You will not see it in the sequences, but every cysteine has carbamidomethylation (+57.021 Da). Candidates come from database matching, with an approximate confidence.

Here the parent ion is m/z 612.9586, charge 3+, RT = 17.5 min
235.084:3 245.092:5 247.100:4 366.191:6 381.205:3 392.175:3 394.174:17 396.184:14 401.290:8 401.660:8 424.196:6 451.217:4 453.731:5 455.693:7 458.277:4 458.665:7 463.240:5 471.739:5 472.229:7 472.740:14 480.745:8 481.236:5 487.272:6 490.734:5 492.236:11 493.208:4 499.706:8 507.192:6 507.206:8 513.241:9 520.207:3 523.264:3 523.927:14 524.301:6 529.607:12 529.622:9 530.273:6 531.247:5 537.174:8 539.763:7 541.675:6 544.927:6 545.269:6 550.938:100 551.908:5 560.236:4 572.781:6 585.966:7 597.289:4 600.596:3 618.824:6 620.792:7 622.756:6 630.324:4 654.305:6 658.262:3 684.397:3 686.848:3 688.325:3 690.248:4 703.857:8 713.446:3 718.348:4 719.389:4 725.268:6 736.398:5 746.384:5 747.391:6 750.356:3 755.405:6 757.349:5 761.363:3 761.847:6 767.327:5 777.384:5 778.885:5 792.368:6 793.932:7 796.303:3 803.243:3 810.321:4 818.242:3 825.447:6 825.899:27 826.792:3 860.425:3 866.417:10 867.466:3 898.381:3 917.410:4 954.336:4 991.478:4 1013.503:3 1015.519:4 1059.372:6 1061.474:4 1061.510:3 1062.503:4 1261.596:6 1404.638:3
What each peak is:
550.938 → y14+++
825.899 → y14++
396.184 → y6++
703.857 → y12++
654.305 → y5
777.384 → y13++
531.247 → y9++
630.324 → y11++
1061.510 → y9
What it could be:
  DAPM(ox)FVVGVNHNEYTK: 0.90
Monoisotopic mass: 1835.8512 Da
Error: +1.5 ppm
Share of listed intensity explained: 25%
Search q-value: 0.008
Observed mass: 1835.854 Da
Residues whose order the peaks leave open: D1-A2, G8-N10, N12-K16

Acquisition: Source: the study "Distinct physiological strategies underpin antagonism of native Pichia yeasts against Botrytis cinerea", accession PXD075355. Organisms in this study: Pichia kudriavzevii and Pichia kluyveri. Tryptic peptides (200 ng) separated on nanoElute C18 column with 20-min gradient; timsTOF Pro 2, DDA-PASEF, m/z 100–1700, label-free; identification with PEAKS. Conditions of this sample: material: cells from culture; treatment: mono-culture. The protease here was trypsin. MS/MS acquired on timsTOF Pro.